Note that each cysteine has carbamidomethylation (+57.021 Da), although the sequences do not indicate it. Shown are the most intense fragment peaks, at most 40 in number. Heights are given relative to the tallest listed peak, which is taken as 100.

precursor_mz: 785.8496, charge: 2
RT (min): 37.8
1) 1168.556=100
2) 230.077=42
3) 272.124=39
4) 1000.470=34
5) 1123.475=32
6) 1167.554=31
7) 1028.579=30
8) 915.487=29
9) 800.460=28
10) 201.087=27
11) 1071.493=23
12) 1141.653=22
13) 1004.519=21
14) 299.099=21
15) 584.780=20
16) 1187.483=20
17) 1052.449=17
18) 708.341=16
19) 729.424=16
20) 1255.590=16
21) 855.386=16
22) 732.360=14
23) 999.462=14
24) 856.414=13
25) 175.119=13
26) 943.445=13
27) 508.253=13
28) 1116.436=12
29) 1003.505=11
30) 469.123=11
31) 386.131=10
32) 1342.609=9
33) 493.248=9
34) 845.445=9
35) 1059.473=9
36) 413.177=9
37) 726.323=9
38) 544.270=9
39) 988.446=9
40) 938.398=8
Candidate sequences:
  NDSSPAGSFTNGFNR: 0.90
Mods: none
Formula: C65H95N21O25
Mass error: +2.4 ppm
Explained intensity: 20%
Measured neutral mass: 1569.685 Da
Cleavage: one end was not made by the enzyme
Stretches of unproven order: N1-D2, P5-A6, G7-F9, T10-N11, G12-N14
Ion assignments:
y1 175.119
b2 230.077
b3-H2O 299.099
b4-H2O 386.131
y4 493.248
y6 708.341
y9 999.462
y11 1167.554

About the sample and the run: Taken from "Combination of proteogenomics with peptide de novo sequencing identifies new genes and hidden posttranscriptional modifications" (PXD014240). The sample was sourced from Sordaria macrospora. The sample: strain: R19027 (wild type); genotype: wild type; genome: PRJNA391581; material: mycelium; time: 7 days; medium: BMM liquid medium; method: trypsin digestion, pH 8. Protease: trypsin.